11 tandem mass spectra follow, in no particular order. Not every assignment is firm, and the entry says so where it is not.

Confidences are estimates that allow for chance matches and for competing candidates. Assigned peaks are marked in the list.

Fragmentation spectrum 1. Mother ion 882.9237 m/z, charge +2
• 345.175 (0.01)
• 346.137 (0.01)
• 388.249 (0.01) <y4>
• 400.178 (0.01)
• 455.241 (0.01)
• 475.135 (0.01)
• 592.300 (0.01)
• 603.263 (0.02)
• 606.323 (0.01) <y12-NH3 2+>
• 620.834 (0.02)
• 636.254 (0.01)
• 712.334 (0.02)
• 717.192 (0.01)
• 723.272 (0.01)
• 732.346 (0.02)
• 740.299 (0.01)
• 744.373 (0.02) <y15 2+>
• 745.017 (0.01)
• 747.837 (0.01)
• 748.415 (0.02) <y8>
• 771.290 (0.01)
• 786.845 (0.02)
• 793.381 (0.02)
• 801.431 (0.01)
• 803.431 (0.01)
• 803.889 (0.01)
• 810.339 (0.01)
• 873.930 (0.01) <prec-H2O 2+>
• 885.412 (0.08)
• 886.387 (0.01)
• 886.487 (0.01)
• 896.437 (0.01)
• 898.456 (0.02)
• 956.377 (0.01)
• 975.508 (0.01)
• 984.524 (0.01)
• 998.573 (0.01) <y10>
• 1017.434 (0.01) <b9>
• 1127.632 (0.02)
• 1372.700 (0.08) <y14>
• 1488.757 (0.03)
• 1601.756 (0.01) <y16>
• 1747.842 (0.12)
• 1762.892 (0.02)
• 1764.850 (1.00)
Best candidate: YNN(deam)GSTELHSSSVGLAK
Confidence in the match: 0.65
Runners-up: none of these - 0.35

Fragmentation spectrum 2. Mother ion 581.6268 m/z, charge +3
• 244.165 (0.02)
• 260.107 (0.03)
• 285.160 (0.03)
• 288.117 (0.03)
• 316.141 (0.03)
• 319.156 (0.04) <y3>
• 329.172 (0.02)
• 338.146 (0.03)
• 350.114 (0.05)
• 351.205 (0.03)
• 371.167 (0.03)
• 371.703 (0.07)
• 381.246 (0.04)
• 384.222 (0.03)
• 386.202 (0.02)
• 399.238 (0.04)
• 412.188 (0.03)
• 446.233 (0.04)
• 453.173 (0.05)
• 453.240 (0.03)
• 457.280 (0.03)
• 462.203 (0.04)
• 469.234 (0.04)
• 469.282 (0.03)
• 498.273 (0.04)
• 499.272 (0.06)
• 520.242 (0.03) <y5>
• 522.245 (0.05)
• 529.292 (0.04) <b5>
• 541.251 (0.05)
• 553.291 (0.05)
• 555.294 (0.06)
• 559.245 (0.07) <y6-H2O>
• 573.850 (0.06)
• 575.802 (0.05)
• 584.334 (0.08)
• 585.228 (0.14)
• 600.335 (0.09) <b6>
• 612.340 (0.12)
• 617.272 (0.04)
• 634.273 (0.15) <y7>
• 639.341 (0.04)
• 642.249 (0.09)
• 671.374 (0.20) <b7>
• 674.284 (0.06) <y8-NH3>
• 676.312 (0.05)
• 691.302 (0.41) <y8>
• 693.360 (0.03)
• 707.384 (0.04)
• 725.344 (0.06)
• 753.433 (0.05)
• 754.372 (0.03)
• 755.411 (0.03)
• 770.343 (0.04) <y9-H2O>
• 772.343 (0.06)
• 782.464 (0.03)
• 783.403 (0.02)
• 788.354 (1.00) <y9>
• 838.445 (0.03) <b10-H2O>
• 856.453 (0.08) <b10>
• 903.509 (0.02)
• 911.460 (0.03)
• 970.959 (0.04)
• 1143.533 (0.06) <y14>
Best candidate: TSIVQAAAGGVPGGGSNN(deam)GK
Confidence in the match: 0.60
Runners-up: none of these - 0.40

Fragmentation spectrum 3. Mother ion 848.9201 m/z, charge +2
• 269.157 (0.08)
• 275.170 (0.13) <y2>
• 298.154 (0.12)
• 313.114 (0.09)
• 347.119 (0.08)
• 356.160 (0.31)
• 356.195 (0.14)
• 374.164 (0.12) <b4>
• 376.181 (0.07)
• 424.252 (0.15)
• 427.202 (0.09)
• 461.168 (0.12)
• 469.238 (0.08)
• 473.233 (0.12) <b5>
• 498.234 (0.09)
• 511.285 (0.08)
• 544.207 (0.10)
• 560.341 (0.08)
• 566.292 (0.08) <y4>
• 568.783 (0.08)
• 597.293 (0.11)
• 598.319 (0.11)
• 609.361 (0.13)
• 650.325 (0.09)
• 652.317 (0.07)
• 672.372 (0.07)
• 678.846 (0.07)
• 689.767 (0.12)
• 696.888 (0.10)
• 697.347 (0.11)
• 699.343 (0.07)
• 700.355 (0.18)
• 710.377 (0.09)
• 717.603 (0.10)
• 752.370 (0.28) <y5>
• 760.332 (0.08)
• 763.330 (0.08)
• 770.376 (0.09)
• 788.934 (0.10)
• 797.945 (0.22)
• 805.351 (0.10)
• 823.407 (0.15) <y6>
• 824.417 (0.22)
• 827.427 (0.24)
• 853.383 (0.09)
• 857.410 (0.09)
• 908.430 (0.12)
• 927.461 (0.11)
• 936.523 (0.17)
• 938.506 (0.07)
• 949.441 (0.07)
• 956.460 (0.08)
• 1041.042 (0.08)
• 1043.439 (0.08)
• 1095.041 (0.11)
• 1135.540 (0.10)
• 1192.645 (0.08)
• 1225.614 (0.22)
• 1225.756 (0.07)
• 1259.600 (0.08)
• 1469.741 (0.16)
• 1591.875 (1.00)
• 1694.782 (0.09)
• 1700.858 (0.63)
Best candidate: ASQSVSSNLAWYQQK
Confidence in the match: 0.90
Runners-up: n/a
Elemental formula: C74H113N21O25 | Bond coverage: 6 of 14 | Residues whose order the peaks leave open: A1-S4, S6-L9, Y12-Q13, Q14-K15

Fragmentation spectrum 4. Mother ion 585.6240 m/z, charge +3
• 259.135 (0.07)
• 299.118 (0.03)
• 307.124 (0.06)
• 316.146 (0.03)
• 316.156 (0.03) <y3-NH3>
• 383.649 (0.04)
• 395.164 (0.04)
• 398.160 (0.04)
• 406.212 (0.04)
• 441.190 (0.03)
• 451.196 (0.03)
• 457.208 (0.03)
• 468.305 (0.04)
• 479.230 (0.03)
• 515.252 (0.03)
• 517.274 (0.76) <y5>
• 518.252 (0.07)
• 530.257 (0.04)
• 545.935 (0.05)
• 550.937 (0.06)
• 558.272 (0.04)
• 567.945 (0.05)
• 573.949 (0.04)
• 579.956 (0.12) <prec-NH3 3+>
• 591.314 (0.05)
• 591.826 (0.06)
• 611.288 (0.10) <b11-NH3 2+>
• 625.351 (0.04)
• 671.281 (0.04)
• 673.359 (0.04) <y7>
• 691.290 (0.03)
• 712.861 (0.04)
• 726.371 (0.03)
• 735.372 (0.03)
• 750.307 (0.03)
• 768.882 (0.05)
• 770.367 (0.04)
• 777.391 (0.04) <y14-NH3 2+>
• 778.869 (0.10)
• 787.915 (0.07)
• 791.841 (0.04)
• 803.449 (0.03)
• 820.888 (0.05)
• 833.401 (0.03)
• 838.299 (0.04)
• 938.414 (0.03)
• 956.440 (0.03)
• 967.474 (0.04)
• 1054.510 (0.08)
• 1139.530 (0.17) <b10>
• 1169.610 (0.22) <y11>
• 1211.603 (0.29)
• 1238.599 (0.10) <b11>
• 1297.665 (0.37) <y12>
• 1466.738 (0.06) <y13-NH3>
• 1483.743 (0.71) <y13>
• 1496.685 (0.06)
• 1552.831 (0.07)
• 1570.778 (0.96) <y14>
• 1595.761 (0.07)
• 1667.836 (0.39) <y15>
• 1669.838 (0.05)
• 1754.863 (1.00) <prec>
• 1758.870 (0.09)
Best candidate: SPSWQRPN(deam)QGVPSTGR
Confidence in the match: 0.45
Runners-up: SPSWQRPNQ(deam)GVPSTGR - 0.40; SPSWQ(deam)RPNQGVPSTGR - 0.10
The peaks do not settle the modification site.
Protein's organism: Homo sapiens

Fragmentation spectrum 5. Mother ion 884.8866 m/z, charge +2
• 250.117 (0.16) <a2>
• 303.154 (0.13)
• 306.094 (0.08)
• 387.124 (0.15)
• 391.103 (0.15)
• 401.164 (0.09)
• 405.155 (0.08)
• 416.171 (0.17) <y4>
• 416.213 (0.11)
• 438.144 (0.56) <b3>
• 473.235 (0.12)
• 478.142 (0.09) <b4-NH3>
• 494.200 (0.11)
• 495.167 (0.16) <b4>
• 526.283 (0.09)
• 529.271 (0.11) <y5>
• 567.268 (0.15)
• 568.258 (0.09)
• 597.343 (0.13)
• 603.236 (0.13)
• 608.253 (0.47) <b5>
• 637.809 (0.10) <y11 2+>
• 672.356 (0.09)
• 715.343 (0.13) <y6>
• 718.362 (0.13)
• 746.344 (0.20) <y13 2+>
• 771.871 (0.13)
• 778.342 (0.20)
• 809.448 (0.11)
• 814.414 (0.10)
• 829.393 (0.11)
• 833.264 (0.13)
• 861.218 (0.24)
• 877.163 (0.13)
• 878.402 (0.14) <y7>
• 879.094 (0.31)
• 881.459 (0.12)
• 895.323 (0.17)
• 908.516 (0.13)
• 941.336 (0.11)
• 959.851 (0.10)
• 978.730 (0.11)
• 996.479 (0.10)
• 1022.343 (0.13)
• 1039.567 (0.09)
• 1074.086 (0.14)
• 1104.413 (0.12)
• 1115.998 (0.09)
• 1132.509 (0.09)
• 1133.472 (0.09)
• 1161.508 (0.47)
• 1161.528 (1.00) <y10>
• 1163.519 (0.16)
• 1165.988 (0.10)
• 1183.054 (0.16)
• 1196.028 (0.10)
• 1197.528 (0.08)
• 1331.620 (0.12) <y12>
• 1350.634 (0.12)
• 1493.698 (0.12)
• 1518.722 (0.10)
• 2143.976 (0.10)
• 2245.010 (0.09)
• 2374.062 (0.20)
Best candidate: NYC(cam)GLPGEYWLGN(-nh3)DK
Confidence in the match: 0.70
Runners-up: none of these - 0.30

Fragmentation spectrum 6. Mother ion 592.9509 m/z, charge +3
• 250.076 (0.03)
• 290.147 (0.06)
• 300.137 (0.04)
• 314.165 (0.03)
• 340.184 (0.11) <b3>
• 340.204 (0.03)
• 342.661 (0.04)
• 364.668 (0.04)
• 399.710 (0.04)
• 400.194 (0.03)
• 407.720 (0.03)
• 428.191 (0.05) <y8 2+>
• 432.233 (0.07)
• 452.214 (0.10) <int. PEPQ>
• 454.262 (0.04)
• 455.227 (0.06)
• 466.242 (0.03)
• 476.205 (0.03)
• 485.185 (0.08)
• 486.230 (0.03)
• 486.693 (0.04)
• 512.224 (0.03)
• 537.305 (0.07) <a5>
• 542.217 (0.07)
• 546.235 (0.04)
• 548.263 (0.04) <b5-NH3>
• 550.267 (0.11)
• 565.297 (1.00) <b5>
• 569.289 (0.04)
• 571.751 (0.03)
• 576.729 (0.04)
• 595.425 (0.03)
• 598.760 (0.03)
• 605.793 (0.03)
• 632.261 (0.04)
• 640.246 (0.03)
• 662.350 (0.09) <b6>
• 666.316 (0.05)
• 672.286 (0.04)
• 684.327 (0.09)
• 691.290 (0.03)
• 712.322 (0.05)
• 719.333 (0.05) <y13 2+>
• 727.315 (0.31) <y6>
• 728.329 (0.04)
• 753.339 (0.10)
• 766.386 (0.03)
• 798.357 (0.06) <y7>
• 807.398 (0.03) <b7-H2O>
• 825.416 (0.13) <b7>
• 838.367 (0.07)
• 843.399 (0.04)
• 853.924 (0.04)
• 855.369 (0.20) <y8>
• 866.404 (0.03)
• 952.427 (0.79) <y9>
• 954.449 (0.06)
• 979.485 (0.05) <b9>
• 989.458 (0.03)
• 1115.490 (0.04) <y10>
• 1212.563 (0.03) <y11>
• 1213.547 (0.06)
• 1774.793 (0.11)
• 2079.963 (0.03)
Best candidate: LPEPQPYPGAPHHSSY
Confidence in the match: 0.90
Runners-up: n/a
Elemental formula: C82H113N21O24 | Bond coverage: 7 of 15 | Protein's organism: Homo sapiens | Residues whose order the peaks leave open: L1-E3, P4-Q5, P11-Y16

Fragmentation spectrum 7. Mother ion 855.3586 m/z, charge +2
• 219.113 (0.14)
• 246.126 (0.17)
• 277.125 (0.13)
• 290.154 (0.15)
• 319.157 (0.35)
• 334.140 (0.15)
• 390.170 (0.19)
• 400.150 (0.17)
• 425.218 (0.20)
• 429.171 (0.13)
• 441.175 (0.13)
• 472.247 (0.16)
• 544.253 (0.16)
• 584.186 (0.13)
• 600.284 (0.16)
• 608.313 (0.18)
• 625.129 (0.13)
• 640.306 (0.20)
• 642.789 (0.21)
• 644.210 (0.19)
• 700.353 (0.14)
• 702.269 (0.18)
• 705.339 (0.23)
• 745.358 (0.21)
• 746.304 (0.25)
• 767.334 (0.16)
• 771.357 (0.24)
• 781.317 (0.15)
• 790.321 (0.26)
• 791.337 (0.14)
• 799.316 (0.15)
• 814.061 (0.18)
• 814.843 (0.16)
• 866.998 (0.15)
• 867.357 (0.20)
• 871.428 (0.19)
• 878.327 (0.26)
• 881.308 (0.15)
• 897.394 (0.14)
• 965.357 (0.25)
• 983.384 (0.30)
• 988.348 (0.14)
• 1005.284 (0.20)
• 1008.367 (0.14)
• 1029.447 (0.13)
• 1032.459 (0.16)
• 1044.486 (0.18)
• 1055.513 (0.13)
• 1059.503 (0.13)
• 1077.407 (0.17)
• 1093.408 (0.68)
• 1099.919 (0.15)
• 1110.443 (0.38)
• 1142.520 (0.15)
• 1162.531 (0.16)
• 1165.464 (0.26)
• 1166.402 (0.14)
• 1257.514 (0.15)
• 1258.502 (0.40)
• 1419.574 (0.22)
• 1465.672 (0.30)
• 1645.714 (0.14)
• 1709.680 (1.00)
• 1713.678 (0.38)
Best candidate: unassigned

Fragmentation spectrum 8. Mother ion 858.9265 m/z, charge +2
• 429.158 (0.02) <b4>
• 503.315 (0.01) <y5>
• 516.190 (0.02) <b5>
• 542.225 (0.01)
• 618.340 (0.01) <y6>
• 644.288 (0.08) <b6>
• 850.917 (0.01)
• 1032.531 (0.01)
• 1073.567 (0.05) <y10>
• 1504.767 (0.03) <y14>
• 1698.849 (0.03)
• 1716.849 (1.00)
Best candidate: PDESSKPNMIDAATLK
Confidence in the match: 0.90
Runners-up: n/a
Elemental formula: C72H121N19O27S | Bond coverage: 6 of 15 | Protein's organism: Homo sapiens | Residues whose order the peaks leave open: P1-D2, E3-S4, P7-I10, A12-K16

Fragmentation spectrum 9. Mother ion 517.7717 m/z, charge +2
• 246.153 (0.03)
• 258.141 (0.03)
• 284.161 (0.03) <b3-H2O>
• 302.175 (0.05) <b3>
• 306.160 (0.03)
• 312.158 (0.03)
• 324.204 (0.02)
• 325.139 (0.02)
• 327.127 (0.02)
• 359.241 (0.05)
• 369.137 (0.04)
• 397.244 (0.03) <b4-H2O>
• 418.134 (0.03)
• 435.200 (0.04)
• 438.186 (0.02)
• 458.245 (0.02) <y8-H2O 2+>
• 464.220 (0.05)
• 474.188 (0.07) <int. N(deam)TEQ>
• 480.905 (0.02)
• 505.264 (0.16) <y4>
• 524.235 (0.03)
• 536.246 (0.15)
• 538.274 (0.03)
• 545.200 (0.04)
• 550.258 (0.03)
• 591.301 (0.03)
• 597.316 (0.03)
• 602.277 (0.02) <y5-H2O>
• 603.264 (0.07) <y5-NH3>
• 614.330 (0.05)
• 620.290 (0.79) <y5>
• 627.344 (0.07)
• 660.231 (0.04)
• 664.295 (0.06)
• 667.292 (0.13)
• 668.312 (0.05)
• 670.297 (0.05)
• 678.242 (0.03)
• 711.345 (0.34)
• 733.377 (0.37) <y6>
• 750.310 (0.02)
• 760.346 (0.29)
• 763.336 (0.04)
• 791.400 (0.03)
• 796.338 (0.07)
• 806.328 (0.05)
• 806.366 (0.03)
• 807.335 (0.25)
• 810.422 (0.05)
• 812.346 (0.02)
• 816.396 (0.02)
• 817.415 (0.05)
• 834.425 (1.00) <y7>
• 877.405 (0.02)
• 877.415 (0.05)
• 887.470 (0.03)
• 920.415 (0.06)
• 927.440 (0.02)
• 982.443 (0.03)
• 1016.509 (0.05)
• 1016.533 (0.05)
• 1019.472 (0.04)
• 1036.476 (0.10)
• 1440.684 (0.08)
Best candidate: TVTIN(deam)TEQK
Confidence in the match: 0.98
Runners-up: n/a
Elemental formula: C43H75N11O18 | Bond coverage: 4 of 8 | Protein's organism: Homo sapiens | Residues whose order the peaks leave open: T1-V2, T6-K9

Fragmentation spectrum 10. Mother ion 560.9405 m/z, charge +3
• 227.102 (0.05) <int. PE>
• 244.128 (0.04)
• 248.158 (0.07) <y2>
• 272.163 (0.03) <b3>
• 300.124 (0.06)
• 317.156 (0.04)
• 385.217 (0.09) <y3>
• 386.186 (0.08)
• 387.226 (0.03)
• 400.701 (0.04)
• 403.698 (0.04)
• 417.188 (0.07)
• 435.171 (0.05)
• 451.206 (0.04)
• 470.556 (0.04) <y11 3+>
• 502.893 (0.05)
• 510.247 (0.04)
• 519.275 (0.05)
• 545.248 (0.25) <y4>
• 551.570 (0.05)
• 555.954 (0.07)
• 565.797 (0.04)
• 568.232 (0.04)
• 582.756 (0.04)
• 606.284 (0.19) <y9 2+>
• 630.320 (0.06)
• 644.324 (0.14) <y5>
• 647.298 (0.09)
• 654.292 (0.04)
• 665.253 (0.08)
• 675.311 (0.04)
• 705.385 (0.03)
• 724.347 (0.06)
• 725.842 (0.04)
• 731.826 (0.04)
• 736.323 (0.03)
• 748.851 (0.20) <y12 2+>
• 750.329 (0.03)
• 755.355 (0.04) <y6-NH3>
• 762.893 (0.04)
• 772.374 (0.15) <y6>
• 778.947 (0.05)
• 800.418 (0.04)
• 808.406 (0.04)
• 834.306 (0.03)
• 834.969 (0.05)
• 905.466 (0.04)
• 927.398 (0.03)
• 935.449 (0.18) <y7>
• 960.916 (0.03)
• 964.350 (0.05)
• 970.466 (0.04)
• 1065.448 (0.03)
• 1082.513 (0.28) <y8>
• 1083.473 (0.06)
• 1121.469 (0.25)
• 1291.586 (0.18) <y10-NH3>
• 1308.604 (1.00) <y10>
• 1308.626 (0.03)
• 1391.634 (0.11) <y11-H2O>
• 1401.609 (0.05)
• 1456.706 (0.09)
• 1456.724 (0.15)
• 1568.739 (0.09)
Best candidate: LASTPEFYQVC(cam)HTK
Confidence in the match: 0.99
Runners-up: n/a
Elemental formula: C75H113N19O23S | Bond coverage: 11 of 13 | Protein's organism: Homo sapiens | Residues whose order the peaks leave open: L1-A2, T13-K14

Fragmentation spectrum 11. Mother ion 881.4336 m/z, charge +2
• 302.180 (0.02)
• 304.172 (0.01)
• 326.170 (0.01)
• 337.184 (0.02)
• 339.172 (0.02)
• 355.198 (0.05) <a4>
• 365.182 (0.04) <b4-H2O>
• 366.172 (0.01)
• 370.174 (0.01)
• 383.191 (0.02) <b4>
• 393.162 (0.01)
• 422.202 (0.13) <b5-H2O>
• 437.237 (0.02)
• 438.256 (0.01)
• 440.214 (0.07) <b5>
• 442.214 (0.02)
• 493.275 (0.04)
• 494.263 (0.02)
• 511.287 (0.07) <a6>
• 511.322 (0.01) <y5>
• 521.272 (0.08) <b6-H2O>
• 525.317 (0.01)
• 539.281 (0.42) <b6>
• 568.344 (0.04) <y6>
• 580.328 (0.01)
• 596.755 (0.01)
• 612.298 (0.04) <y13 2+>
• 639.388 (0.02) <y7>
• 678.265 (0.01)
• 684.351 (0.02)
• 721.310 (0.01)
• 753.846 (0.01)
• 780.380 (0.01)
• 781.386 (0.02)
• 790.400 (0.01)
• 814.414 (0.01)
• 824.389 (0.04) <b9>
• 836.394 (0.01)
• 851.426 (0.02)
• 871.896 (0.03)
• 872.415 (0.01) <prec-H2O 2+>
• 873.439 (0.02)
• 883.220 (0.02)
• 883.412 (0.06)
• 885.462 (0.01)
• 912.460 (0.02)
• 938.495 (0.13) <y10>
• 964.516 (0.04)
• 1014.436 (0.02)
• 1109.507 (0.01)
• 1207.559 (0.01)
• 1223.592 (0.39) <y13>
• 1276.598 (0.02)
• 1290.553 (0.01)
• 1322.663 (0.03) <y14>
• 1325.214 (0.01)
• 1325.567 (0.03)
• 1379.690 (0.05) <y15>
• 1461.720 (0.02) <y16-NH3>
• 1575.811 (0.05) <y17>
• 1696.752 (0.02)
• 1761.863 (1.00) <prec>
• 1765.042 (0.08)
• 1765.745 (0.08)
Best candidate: EGPVGVP(ox)GDP(ox)GEAGPIGPK
Confidence in the match: 0.35
Runners-up: none of these - 0.65

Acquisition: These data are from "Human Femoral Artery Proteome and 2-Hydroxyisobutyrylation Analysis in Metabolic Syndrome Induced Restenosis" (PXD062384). The sample originates from Homo sapiens. Proteolysis: trypsin. The instrument used was timsTOF Pro. Peaks come from MaxQuant's processed lists, in which most multiply charged fragments are given as 1+.